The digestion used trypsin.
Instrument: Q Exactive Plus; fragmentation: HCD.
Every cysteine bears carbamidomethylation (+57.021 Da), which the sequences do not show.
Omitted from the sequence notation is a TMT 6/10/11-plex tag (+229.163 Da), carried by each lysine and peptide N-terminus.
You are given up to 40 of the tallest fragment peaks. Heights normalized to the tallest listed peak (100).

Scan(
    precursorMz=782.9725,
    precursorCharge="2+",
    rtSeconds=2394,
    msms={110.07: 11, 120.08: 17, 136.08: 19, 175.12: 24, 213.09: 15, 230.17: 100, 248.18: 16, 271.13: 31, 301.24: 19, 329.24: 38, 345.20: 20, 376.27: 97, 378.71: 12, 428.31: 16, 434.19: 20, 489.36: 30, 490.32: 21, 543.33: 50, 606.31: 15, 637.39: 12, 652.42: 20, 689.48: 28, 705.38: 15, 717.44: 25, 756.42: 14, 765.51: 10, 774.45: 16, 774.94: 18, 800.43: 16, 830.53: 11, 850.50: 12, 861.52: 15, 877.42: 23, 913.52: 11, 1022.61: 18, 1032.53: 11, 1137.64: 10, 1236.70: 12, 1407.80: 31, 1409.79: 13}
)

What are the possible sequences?
VVDQEIYLK [99%]

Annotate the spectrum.
230.17 is intact tag; 376.27 is y1; 543.33 is b3; 329.24 is b1; 489.36 is y2; 652.42 is y3; 136.08 is immonium Y; 301.24 is a1; 1022.61 is y6; 774.45 is precursor-NH3^2+; 800.43 is b5; 428.31 is b2; 1236.70 is y8; 913.52 is b6; 765.51 is y4; 1137.64 is y7
Probably co-isolated: DFNVGDTVIK (2+), giving 606.31 is b3; 689.48 is y4; 705.38 is b4; 861.52 is y6; 877.42 is b6